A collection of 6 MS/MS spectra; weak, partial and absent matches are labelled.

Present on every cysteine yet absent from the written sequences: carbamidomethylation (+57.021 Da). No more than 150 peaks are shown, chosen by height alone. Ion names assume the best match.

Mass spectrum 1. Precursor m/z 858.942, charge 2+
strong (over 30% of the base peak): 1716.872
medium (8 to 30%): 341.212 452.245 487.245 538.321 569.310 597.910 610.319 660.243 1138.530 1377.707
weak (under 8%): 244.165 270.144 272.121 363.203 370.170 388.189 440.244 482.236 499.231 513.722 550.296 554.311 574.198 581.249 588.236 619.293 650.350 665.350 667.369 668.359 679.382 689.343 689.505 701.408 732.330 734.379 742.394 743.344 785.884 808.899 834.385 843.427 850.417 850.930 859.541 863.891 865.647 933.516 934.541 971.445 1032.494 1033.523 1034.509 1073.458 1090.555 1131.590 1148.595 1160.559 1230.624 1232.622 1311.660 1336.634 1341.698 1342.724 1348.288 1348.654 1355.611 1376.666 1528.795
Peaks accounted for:
244.165 y2
341.212 y3
370.170 b4-H2O
388.189 b4
452.245 y4-H2O
487.245 b5
665.350 y13^2+
667.369 b7-H2O
668.359 b7-NH3
742.394 b8
850.417 precursor-NH3^2+
1032.494 y10
1230.624 y12
1376.666 b14
1528.795 y15
1716.872 precursor
Possible identities:
1) TSAQVVVGPVSEAEPPK with a sodium ion in place of a proton (+21.982 Da); the site is not settled: tentative

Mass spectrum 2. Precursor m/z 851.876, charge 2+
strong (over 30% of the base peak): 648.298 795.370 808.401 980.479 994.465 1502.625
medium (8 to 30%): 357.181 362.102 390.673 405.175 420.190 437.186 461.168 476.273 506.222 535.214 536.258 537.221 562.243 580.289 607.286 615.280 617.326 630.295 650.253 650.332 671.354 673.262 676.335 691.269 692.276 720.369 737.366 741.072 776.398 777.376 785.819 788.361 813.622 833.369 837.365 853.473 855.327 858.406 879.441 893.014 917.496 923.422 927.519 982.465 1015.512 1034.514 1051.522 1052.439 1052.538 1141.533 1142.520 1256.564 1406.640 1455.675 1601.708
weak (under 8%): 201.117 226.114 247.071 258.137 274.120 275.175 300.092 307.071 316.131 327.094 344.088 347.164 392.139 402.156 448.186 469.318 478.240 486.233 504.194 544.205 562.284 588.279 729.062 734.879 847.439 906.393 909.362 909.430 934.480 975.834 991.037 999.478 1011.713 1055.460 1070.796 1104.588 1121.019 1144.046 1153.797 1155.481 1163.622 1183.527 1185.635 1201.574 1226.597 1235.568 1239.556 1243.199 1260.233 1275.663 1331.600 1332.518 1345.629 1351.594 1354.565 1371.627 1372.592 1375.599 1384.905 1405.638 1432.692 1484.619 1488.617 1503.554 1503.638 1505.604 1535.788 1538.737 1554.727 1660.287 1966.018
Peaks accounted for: no assignments
Possible identities: unidentified

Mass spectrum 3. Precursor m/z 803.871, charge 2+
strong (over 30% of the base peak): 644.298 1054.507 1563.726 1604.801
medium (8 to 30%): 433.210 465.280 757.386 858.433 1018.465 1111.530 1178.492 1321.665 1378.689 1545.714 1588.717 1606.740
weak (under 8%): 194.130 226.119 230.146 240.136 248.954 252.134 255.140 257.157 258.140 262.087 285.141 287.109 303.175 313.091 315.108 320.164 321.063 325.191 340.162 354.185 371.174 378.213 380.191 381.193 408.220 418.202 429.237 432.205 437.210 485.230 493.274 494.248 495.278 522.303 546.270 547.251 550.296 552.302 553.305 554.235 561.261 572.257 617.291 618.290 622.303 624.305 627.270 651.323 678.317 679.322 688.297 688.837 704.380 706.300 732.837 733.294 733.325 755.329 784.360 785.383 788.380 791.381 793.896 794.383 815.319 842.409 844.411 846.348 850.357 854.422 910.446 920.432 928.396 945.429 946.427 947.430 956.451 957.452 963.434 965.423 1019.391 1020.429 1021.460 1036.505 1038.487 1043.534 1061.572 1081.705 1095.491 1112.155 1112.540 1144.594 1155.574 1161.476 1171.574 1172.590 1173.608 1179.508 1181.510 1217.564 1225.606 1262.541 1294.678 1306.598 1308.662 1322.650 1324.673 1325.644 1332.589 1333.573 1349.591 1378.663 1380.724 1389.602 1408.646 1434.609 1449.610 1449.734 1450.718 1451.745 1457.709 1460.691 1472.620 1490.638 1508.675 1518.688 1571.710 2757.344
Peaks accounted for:
230.146 a3
240.136 b3-H2O
258.140 b3
303.175 y2
418.202 y3
429.237 b4
547.251 y4
572.257 b5-NH3
627.270 y5-NH3
644.298 y5
757.386 y6
850.357 b7
858.433 y7
945.429 b8-H2O
946.427 b8-H2O isotope
963.434 b8
1018.465 y8
1161.476 y9-NH3
1178.492 y9
1332.589 y10-NH3
1349.591 y10
1490.638 y12-NH3
Possible identities:
1) VGTK(+43.01)CCTLPEDQR: good
Elemental formula: C63H107N21O24S2 | Calculated monoisotopic mass: 1605.7239 Da | Protein match: Albumin (Alb, P07724) | Position in protein: 457-469

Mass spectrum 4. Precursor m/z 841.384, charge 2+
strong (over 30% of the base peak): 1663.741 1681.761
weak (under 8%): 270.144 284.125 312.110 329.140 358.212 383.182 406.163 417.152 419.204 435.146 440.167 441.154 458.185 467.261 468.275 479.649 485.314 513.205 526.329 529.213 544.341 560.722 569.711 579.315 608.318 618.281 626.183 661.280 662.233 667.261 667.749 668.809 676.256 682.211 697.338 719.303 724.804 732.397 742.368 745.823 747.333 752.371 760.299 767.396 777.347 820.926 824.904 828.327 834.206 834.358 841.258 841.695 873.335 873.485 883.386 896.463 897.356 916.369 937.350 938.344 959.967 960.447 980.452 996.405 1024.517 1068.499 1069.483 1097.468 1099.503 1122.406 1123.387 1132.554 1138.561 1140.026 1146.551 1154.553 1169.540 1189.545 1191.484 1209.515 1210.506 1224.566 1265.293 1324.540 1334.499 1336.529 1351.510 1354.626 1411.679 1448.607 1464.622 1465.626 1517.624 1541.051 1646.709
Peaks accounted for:
329.140 b3
440.167 b4-H2O
441.154 b4-NH3
458.185 b4
529.213 b5
544.341 y5
668.809 y12-NH3^2+
777.347 y14^2+
873.485 y8
937.350 b8
1224.566 y11
1334.499 b12-NH3
1351.510 b12
1464.622 b13
1465.626 b13 isotope
1517.624 b14-H2O
1681.761 precursor
Possible identities:
1) QAEEAEEQSNVNLAK with a sodium ion in place of a proton (+21.982 Da) (unlocalised): tentative

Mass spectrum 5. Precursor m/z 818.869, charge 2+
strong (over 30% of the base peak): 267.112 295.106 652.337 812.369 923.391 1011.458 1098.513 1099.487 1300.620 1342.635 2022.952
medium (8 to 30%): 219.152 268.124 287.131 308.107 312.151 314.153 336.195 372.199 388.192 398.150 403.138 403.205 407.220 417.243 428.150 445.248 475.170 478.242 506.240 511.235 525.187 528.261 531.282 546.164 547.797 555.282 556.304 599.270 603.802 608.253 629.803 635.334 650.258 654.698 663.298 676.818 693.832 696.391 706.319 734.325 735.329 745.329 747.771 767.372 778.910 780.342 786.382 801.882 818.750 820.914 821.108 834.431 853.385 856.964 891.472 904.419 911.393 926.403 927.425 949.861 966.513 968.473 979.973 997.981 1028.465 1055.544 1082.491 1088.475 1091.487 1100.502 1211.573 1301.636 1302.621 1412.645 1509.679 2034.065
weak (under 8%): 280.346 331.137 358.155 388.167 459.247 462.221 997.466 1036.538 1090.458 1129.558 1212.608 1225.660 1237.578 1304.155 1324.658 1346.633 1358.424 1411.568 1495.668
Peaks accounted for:
267.112 a2
287.131 int SAQ
295.106 b2
398.150 a3
506.240 y9^2+
555.282 y5
608.253 b5-H2O
652.337 y6
663.298 y12-NH3^2+
812.369 y7
923.391 y8-NH3
1011.458 y9
1098.513 y10
1211.573 y11
1342.635 y12
Possible identities:
1) YMMLSAQCPFGGFK: firm
Elemental formula: C74H109N17O19S3 | Calculated monoisotopic mass: 1635.7248 Da | Protein match: Aldehyde dehydrogenase 1A1 (Aldh1a1, P24549) | Position in protein: 457-470

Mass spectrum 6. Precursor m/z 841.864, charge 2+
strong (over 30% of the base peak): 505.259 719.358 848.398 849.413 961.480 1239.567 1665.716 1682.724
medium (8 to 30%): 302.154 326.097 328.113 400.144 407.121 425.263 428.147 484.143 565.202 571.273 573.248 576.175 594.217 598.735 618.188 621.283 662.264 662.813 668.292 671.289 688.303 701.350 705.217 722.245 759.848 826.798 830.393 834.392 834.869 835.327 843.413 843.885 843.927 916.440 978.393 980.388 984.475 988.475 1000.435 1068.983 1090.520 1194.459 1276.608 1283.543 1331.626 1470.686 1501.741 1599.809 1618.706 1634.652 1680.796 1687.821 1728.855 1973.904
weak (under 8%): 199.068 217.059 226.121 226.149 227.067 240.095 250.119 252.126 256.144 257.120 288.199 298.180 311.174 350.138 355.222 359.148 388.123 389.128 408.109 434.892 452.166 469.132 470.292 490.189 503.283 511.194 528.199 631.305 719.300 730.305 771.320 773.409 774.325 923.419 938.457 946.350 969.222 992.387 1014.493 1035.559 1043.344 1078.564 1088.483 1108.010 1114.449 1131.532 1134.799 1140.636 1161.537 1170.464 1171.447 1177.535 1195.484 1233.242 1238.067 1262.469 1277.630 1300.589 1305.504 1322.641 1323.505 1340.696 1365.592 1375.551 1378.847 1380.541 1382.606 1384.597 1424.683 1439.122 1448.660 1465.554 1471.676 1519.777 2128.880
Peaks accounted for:
407.121 b4
505.259 y5
701.350 y7-H2O
719.358 y7
722.245 b6
830.393 y8-H2O
835.327 b7
848.398 y8
946.350 b8-H2O
961.480 y9
1090.520 y10
1276.608 y11
1448.660 y13
1682.724 precursor
Possible identities:
1) M(+15.99)SGDWELEVN(+0.98)GTEAK: good
Elemental formula: C70H107N17O29S | Calculated monoisotopic mass: 1681.7141 Da | Protein match: Complement component 1 Q subcomponent-binding protein, mitochondrial (C1qbp, O35658) | Position in protein: 102-116

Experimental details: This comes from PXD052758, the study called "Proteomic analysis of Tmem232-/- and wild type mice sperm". The sample comes from Mus musculus. The study asks how loss of the transmembrane protein TMEM232 causes immotile, malformed sperm and male infertility in mice. Sperm from caudal epididymides of three Tmem232 knockout and three wild-type adult mice were compared by TMT-labelled quantitative proteomics. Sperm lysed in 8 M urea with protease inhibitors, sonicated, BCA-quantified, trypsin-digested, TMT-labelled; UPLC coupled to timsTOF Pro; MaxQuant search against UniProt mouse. Protease: trypsin. Data acquired on timsTOF Pro. Processing: isotope clusters collapsed and converted to charge 1; other peaks left as measured.